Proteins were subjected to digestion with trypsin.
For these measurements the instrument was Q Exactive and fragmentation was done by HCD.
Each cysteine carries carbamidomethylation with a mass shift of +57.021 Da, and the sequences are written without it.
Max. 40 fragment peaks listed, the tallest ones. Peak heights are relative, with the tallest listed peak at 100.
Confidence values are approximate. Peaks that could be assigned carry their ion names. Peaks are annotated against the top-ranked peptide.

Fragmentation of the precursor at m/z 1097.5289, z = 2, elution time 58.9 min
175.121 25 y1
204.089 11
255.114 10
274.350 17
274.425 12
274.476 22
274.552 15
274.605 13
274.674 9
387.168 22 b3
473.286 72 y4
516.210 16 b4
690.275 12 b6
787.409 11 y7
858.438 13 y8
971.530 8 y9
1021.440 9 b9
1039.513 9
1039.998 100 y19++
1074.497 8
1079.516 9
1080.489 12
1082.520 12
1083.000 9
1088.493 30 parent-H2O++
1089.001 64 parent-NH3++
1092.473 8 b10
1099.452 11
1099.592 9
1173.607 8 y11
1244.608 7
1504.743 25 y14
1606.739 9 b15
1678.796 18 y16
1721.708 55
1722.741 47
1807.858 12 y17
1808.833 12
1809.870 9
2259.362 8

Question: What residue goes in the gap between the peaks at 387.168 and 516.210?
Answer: The distance between the peaks is 129.042, which fits the residue mass of glutamate (E), 129.043.

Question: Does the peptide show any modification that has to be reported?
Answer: None.

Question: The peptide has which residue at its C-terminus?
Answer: R = arginine.

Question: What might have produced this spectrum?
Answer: DRDESSPYAAMLAAQDVAQR
Estimated probability: 0.99
Other contenders: none